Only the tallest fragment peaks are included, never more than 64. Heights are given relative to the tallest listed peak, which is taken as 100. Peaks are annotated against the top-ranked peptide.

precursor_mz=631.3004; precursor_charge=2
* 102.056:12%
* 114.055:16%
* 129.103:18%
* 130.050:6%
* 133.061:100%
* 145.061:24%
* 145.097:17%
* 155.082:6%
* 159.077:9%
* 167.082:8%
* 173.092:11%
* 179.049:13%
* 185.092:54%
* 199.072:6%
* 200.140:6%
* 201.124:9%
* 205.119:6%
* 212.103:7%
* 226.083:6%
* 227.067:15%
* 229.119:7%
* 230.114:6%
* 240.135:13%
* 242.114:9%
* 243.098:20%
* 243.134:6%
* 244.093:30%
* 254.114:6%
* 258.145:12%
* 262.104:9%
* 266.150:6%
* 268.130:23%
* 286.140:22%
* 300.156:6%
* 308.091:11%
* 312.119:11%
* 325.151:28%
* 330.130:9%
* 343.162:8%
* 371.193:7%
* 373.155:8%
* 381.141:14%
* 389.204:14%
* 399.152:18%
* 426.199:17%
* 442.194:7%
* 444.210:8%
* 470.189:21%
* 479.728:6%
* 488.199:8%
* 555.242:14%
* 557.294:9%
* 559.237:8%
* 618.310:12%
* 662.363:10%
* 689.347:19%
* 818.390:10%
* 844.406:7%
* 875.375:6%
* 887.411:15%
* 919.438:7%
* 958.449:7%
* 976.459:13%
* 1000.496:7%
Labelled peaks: 133.061 y1 +N, 262.104 y2 +E, 618.310 y5 +KDL, 689.347 y6 +A, 818.390 y7 +E, 919.438 y8 +T, 976.459 y9 +G, 114.055 b1 +[Acetyl]-A, 185.092 b2 +A, 286.140 b3 +T, 343.162 b4 +G, 444.210 b5 +T, 887.411 b9, 1000.496 b10 +L, 244.093 y2-H2O, 958.449 y9-H2O, 479.728 y9-H2O++, 167.082 b2-H2O, 268.130 b3-H2O, 325.151 b4-H2O, 426.199 b5-H2O, 555.242 b6-H2O, 258.145 a3, 145.097 internal AT-CO, 155.082 internal AT-H2O, 159.077 internal TG, 173.092 internal AT, 200.140 internal AK, 201.124 internal DL-CO, 212.103 internal ATG-H2O, 229.119 internal DL, 230.114 internal ATG, 243.134 internal LE, 102.056 Imm-E
First choice: [Acetyl]-AATGTEAKDLEN [secure]
PTMs: acetylation on the N-terminus
Molecular formula: C51H84N14O23
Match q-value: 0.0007
Protein: Uridine phosphorylase 1 (Upp1, P52624)
Taxon: Mus musculus
Order not shown by the fragments: K8-D9

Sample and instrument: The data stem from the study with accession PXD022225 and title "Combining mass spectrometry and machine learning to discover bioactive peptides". Species sampled: Mus musculus. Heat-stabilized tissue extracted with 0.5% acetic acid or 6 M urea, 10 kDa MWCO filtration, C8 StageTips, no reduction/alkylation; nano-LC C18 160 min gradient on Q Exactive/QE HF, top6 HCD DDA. Digestion: none; peptides measured without protease treatment. Which fragmentation method? HCD.